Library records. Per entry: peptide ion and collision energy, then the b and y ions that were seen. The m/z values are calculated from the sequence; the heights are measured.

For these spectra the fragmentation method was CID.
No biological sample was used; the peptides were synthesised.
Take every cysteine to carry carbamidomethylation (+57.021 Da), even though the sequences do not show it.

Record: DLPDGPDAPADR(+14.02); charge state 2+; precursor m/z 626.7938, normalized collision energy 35
472.251 ... 5.00 (y4)
498.219 ... 2.00 (b5)
512.738 ... 100.00 (y10++)
543.289 ... 1.00 (y5)
569.280 ... 1.00 (y11++)
755.368 ... 5.00 (y7)
781.336 ... 3.00 (b8)
812.390 ... 3.00 (y8)
927.417 ... 1.00 (y9)
1024.469 ... 3.00 (y10)

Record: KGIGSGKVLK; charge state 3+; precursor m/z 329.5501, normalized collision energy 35
147.113 ... 8.00 (y1)
250.645 ... 12.00 (b6++)
344.721 ... 8.00 (y7++)
359.265 ... 8.00 (y3)
401.263 ... 8.00 (y8++)
420.769 ... 28.00 (b9++)
429.774 ... 100.00 (y9++)

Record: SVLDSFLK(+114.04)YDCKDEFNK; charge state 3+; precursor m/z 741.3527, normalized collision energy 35
261.156 ... 4.45 (y2)
300.192 ... 6.67 (b3)
390.698 ... 2.22 (y6++)
408.224 ... 4.45 (y3)
415.219 ... 6.67 (b4)
470.713 ... 31.12 (y7++)
502.251 ... 4.45 (b5)
528.227 ... 8.89 (y8++)
537.267 ... 8.89 (y4)
584.306 ... 4.45 (b9++)
609.758 ... 20.01 (y9++)
641.819 ... 8.89 (b10++)
649.319 ... 8.89 (b6)
652.294 ... 11.11 (y5)
721.835 ... 6.67 (b11++)
730.827 ... 26.67 (y10++)
762.403 ... 4.45 (b7)
780.389 ... 4.45 (y6)
785.882 ... 2.22 (b12++)
787.369 ... 24.44 (y11++)
843.396 ... 11.11 (b13++)
860.904 ... 26.67 (y12++)
904.420 ... 48.89 (y13++)
907.917 ... 4.45 (b14++)
940.419 ... 8.89 (y7)
961.933 ... 100.00 (y14++)
981.451 ... 6.67 (b15++)
1004.541 ... 6.67 (b8)
1038.473 ... 6.67 (b16++)
1055.446 ... 2.22 (y8)
1068.009 ... 2.22 (y16++)
1218.510 ... 2.22 (y9)
1282.631 ... 4.45 (b10)

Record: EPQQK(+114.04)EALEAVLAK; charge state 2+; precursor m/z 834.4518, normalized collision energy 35
331.234 ... 77.98 (y3)
355.161 ... 8.00 (b3)
372.237 ... 2.00 (y7++)
407.755 ... 1.00 (y8++)
430.302 ... 29.00 (y4)
483.220 ... 15.00 (b4)
501.340 ... 56.01 (y5)
519.764 ... 1.00 (b8++)
584.286 ... 2.00 (b9++)
593.346 ... 11.00 (y10++)
619.804 ... 1.00 (b10++)
630.382 ... 64.01 (y6)
657.375 ... 32.01 (y11++)
669.338 ... 11.00 (b11++)
721.404 ... 72.02 (y12++)
725.358 ... 7.00 (b5)
725.880 ... 7.00 (b12++)
743.466 ... 43.99 (y7)
761.399 ... 8.00 (b13++)
769.930 ... 79.00 (y13++)
814.503 ... 58.98 (y8)
854.400 ... 2.00 (b6)
925.437 ... 4.00 (b7)
943.546 ... 100.00 (y9)
1038.521 ... 4.00 (b8)
1167.564 ... 8.00 (b9)
1185.684 ... 39.99 (y10)
1238.601 ... 3.00 (b10)
1313.742 ... 10.00 (y11)
1337.670 ... 13.00 (b11)
1441.801 ... 3.00 (y12)
1450.754 ... 6.00 (b12)
1521.791 ... 4.00 (b13)

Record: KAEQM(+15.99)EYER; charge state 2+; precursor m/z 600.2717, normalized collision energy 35
175.119 ... 9.09 (y1)
329.182 ... 18.18 (b3)
457.241 ... 9.09 (b4)
467.225 ... 27.27 (y3)
536.224 ... 9.09 (y8++)
604.276 ... 9.09 (b5)
733.319 ... 18.18 (b6)
743.303 ... 18.18 (y5)
871.361 ... 36.35 (y6)
1000.404 ... 45.46 (y7)
1025.424 ... 27.27 (b8)
1071.441 ... 100.00 (y8)